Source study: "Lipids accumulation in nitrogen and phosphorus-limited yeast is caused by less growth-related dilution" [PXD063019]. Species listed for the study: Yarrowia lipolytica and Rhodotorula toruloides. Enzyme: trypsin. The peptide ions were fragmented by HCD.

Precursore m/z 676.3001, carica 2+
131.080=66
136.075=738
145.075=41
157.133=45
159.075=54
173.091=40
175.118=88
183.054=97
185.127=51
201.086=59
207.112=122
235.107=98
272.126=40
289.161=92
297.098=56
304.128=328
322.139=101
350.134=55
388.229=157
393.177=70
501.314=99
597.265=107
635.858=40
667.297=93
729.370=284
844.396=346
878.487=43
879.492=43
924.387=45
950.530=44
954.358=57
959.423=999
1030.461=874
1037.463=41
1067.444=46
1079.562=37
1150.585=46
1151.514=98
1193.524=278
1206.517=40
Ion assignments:
ion	m/z
y1 +R	175.12
y2 +N	289.16
y3 +V	388.23
y4 +I	501.31
y5 +C[Nethylmaleimide]	729.37
y6 +D	844.40
y7 +D	959.42
y8 +A	1030.46
y9 +Y	1193.52
y9++	597.27
b2 +GT	159.08
b3 +Y	322.14
b4 +A	393.18
b3-H2O	304.13
a2	131.08
parent-H2O++	667.30
YA-CO internal	207.11
YA internal	235.11
YAD internal	350.13
imm Y	136.08
Peptide: GTYADDC[Nethylmaleimide]IVNR
Match confidence: high, 85%
Not ruled out: GTYADDC[Nethylmaleimide]LVNR (very low, 10%)
Leucine and isoleucine cannot be told apart here.
Modified residues: N-ethylmaleimide on C7
Share of listed intensity explained: 83%
Neutral mass: 1350.586 Da